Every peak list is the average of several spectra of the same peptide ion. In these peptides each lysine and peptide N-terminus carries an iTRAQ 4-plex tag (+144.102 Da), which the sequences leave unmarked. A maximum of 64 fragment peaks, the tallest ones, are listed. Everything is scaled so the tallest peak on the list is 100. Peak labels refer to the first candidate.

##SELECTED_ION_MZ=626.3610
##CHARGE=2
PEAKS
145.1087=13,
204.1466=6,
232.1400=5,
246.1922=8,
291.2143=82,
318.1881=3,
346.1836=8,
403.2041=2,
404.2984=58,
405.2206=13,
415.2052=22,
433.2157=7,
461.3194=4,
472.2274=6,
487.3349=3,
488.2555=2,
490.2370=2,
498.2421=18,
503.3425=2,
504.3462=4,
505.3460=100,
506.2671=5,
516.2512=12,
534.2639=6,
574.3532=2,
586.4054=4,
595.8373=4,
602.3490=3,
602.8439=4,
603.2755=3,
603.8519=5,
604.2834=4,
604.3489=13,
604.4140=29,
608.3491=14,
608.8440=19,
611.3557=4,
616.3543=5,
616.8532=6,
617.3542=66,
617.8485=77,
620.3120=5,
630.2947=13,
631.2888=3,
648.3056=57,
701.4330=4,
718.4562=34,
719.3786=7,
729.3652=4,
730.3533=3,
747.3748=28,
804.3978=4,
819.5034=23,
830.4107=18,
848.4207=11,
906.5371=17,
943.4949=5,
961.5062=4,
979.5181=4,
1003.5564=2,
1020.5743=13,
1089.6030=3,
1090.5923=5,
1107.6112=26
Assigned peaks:
145.1087  intact tag
204.1466  a1
232.1400  b1
291.2143  y1
318.1881  a2
346.1836  b2
404.2984  y2
405.2206  a3
415.2052  b3-H2O
433.2157  b3
487.3349  y3-H2O
505.3460  y3
506.2671  a4
516.2512  b4-H2O
534.2639  b4
586.4054  y4-H2O
604.4140  y4
617.3542  parent-H2O++
617.8485  parent-NH3++
620.3120  a5
630.2947  b5-H2O
631.2888  b5-H2O 13C
648.3056  b5
701.4330  y5-NH3
718.4562  y5
719.3786  a6
729.3652  b6-H2O
730.3533  b6-NH3
747.3748  b6
819.5034  y6
830.4107  b7-H2O
848.4207  b7
906.5371  y7
943.4949  b8-H2O
961.5062  b8
1003.5564  y8-NH3
1020.5743  y8
Proposed sequence: SNSTNVTLK
Certainty: 99%
Modifications: only the fixed ones; Molecular formula: C47[13C]6H94N14[15N]2O18; Calculated monoisotopic mass: 1250.7074 Da; Bond coverage: 8 of 8; Stretches of unproven order: none

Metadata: Sample organism: Plasmodium falciparum. Fragmentation technique: HCD.